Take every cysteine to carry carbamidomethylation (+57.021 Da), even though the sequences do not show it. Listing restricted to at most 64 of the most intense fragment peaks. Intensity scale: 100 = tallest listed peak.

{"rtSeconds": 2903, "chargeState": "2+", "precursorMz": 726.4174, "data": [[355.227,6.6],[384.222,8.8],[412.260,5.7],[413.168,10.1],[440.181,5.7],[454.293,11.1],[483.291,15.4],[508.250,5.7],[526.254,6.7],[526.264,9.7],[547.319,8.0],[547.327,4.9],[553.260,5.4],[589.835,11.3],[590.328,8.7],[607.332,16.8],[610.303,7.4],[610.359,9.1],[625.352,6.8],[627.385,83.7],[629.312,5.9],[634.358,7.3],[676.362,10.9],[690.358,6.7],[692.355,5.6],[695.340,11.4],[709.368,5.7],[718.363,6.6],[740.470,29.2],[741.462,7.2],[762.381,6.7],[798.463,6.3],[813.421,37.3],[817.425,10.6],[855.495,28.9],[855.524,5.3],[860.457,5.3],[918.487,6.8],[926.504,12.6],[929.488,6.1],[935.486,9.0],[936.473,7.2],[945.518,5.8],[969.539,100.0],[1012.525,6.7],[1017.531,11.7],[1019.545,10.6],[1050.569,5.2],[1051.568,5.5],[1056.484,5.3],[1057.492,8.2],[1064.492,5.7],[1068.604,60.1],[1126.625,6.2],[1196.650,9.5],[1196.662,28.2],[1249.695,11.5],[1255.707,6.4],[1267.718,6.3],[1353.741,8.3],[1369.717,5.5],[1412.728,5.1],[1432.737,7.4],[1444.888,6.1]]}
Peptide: ALAQVNDIPLLER
Posterior probability: 0.99
Mods: none | Precursor error: +4.0 ppm | Cleavages seen: 7 of 12 | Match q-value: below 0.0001 | Residues the ladder does not order: A1-L2, P9-R13
Fragment matches: 627.385: y5; 740.470: y6; 855.495: y7; 969.539: y8; 1068.604: y9; 1196.662: y10; 1267.718: y11; 634.358: y11++; 384.222: b4; 483.291: b5; 610.359: y5-NH3; 1051.568: y9-NH3; 589.835: y10-H2O++; 590.328: y10-NH3++; 1249.695: y11-H2O; 625.352: y11-H2O++; 695.340: b7-NH3; 412.260: LAQV internal

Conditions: Source species: Chryseobacterium nematophagum. Conditions of this sample: material: culture supernatant (secreted proteins); time: overnight culture; extract: TCA precipitation. Peptides were generated by digestion with trypsin. MS instrument: timsTOF HT.